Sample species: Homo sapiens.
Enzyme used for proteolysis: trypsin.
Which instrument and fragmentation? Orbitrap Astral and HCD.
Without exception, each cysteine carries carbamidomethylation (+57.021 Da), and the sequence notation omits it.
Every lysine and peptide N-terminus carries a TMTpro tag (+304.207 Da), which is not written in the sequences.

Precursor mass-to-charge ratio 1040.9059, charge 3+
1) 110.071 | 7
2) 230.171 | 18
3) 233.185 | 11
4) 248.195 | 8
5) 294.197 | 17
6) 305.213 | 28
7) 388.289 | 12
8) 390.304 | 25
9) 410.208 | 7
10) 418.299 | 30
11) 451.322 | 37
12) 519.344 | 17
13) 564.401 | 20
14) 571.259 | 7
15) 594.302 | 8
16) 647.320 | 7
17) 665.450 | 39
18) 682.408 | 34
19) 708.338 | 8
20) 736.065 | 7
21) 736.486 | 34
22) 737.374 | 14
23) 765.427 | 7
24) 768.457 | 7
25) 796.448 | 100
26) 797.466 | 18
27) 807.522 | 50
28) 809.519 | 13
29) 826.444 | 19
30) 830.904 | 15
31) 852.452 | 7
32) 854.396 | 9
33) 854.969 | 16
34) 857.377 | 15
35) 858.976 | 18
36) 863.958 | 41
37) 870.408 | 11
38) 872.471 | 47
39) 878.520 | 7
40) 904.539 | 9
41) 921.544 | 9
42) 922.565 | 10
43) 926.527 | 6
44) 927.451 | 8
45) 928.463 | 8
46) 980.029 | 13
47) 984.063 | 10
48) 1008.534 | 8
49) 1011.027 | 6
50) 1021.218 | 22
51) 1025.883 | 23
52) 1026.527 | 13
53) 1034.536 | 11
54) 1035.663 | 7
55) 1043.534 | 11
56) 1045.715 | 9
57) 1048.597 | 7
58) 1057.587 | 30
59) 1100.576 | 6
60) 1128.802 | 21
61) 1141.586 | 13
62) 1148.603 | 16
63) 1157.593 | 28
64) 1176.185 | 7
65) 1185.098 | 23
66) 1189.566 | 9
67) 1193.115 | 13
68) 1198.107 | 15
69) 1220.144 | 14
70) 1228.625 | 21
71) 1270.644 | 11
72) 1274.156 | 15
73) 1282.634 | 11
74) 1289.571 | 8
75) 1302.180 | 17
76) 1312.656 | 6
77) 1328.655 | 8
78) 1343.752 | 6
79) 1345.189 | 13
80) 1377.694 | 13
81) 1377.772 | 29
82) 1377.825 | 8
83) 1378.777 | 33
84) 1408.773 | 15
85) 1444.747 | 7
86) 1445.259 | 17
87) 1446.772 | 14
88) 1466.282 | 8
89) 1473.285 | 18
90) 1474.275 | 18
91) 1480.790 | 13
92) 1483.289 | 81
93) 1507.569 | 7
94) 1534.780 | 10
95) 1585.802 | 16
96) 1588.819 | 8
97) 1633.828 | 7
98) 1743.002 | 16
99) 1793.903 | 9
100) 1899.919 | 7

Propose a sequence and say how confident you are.
LTYNPDESSKPNMIDAATLK
Confidence: 99%
Lower-ranked matches: none in contention

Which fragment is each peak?
  796.448 b4
  807.522 y5
  872.471 b10²⁺
  863.958 b10-NH3²⁺
  665.450 y3
  451.322 y1
  682.408 b3
  736.486 y4
  1378.777 y10 isotope
  418.299 b1
  1377.772 y10
  1157.593 b15²⁺
  305.213 whole tag
  390.304 a1
  1228.625 b17²⁺
  564.401 y2
  519.344 b2
  1148.603 b15-H2O²⁺
  1220.144 y17²⁺
  1193.115 b16²⁺
  1043.534 b13²⁺
  1270.644 b18-NH3²⁺
  1034.536 b13-H2O²⁺
  984.063 y13-NH3²⁺
  904.539 y6-H2O
  1008.534 b6
  768.457 a4

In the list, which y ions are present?
y1, y2, y3, y4, y5, y10 and y17.

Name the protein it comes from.
Fibrinogen gamma chain (FGG, P02679), residues 92 to 111.

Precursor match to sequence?
The expected m/z is 1040.9071, making the error -1.1 ppm.

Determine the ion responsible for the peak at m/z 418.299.
The peak at m/z 418.299 comes from b1, that is, the first residue (L), charge 1+.